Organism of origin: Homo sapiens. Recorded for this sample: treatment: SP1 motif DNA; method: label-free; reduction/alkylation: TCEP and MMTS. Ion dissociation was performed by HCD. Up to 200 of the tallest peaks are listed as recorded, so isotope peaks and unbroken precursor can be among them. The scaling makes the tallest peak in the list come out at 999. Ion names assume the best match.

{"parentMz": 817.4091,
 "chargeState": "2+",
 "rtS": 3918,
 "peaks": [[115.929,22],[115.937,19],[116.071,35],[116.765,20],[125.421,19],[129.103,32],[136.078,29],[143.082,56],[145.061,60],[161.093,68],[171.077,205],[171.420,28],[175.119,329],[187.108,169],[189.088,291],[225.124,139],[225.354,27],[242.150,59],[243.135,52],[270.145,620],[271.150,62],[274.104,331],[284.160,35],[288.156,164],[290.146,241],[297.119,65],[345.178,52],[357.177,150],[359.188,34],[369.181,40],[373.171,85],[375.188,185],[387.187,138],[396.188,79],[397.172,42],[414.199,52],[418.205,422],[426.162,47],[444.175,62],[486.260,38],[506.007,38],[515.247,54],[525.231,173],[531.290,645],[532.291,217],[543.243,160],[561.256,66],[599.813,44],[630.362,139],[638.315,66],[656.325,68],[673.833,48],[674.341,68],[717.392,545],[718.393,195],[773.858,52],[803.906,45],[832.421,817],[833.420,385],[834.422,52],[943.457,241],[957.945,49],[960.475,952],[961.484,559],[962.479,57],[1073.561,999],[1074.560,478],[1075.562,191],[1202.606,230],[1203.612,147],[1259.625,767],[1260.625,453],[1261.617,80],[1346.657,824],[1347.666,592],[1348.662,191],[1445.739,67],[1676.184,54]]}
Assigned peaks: y1 = 175.119; y2 = 290.146; y3 = 418.205; y4 = 531.290; y5 = 630.362; y6 = 717.392; y7 = 832.421; y8 = 960.475; y9 = 1073.561; y10 = 1202.606; y11 = 1259.625; y12 = 1346.657; y12++ = 673.833; y13 = 1445.739; b2 = 189.088; b3 = 288.156; b4 = 375.188; b6 = 561.256; b7 = 674.341; y8-NH3 = 943.457; b2-H2O = 171.077; b3-H2O = 270.145; b4-H2O = 357.177; b5-H2O = 414.199; b6-H2O = 543.243; b7-H2O = 656.325; a2 = 161.093; internal SG = 145.061; internal VS = 187.108; internal EL-H2O = 225.124; internal LQ = 242.150; internal EL = 243.135; internal SGE = 274.104; internal TVSG = 345.178; internal VSGE = 373.171; internal SGEL = 387.187; b3-H2O isotope = 271.150; y4 isotope = 532.291; y6 isotope = 718.393; y7 isotope = 833.420; y7 2nd isotope = 834.422; y8 isotope = 961.484; y8 2nd isotope = 962.479; y9 isotope = 1074.560; y9 2nd isotope = 1075.562; y10 isotope = 1203.612; y11 isotope = 1260.625; y12 isotope = 1347.666; y12 2nd isotope = 1348.662
Assignment: STVSGELQDSVLQDR (0.99)
Chemical formula: C66H112N20O28
Calculated mass: 1632.7955 Da
Precursor mass error: +5.0 ppm
Backbone bonds with an ion: 13 of 14
Species: Homo sapiens
Precursor neutral mass: 1632.804 Da